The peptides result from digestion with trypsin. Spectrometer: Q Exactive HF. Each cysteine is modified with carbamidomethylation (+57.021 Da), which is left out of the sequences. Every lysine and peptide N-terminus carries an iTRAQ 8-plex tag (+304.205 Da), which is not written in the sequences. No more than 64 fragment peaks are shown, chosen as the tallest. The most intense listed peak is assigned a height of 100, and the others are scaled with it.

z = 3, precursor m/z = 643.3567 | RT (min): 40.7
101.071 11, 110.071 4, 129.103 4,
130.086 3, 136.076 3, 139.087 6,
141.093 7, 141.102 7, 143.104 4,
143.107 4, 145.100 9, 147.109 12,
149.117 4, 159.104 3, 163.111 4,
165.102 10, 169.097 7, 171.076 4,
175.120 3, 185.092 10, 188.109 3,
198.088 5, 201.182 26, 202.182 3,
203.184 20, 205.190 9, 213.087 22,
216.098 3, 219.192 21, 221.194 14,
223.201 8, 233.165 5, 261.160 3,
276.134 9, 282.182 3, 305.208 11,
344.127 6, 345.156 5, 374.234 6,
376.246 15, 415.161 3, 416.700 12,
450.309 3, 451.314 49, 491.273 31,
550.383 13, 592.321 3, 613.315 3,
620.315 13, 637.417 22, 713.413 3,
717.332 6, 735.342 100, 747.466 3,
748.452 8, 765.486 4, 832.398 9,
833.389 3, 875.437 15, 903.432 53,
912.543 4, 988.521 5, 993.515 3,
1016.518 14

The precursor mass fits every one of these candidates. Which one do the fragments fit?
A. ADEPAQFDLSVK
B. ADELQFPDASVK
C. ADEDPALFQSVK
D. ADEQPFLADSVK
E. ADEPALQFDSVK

Final answer: C, ADEDPALFQSVK. Match counts for b and y ions: 6 for A, 6 for B, 12 for C, 6 for D and 6 for E.

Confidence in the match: 99%
Peak annotations: 451.31 is y_1 | 550.38 is y_2 | 637.42 is y_3 | 765.49 is y_4 | 912.54 is y_5 | 376.25 is b_1 | 491.27 is b_2 | 620.32 is b_3 | 735.34 is b_4 | 832.40 is b_5 | 903.43 is b_6 | 1016.52 is b_7 | 747.47 is y_4-H2O | 748.45 is y_4-NH3 | 374.23 is y_4-H2O++ | 717.33 is b_4-H2O | 592.32 is a_3 | 875.44 is a_6 | 988.52 is a_7 | 141.10 is internal PA-CO | 169.10 is internal PA | 185.09 is internal DP-CO | 198.09 is internal QS-H2O | 213.09 is internal DP | 216.10 is internal QS | 233.17 is internal LF-CO | 261.16 is internal LF | 276.13 is internal FQ | 282.18 is internal PAL | 101.07 is immonium Q